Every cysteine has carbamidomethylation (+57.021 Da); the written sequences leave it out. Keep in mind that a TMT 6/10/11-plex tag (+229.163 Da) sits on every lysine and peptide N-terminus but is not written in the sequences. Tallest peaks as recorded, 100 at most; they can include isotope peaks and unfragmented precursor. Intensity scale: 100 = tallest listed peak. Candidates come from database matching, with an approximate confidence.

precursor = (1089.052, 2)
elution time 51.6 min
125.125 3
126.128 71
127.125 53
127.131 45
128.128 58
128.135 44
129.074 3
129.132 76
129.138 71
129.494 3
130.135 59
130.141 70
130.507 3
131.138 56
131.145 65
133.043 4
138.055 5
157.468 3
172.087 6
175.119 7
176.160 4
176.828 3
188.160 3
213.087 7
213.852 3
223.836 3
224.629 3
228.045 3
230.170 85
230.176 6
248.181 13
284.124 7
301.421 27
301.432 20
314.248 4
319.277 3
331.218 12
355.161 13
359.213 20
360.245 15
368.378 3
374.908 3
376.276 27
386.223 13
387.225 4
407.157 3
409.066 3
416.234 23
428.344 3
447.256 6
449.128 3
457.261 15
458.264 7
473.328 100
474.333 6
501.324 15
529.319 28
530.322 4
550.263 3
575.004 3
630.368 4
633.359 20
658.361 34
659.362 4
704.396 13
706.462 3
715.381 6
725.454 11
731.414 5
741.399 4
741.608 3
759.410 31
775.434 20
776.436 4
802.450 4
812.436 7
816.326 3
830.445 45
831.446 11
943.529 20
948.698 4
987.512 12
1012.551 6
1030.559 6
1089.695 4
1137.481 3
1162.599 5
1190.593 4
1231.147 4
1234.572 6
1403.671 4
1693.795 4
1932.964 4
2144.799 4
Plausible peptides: {"EGLETAISCPDAACPK": 0.99}
Mods: only the fixed ones
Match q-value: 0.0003
Protein match: E3 ubiquitin-protein ligase RNF144A (Rnf144a, Q925F3)
Location: 57-72
Organism: Mus musculus
Precursor neutral mass: 2176.089 Da
Residues the ladder does not order: P10-D11
Peak identities: y(1) 376.276 | y(2) 473.328 | y(3) 633.359 | y(4) 704.396 | y(5) 775.434 | y(7) 987.512 | y(9) 1234.572 | b(1) 359.213 | b(2) 416.234 | b(3) 529.319 | b(4) 658.361 | b(5) 759.410 | b(6) 830.445 | b(7) 943.529 | b(8) 1030.559 | b(9) 1190.593 | b(5)-H2O 741.399 | b(6)-H2O 812.436 | b(8)-H2O 1012.551 | a(1) 331.218 | a(3) 501.324 | a(4) 630.368 | a(5) 731.414 | a(6) 802.450 | a(9) 1162.599 | internal-PD 213.087 | internal-PDA 284.124 | internal-PDAA 355.161 | immonium C(cam) 133.043 | cleaved tag 230.170 | reporter 126.128 | reporter 127.125 | reporter 127.131 | reporter 128.128 | reporter 128.135 | reporter 129.132 | reporter 129.138 | reporter 130.135 | reporter 130.141 | reporter 131.138 | reporter 131.145 | y(2) isotope 474.333 | b(3) isotope 530.322 | b(4) isotope 659.362 | y(5) isotope 776.436 | b(6) isotope 831.446

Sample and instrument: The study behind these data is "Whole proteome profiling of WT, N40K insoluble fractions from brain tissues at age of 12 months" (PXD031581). Sample origin: Mus musculus. The sample: run type: fraction series; material: hippocampus; time: 12 months of age; extract: RIPA-insoluble fraction (8 M urea, 2% SDS); tmt mix: wild type and N40K transgenic; fraction: 32. Enzymatic digestion was performed using trypsin. Instrument: Q Exactive HF (fragmentation by HCD).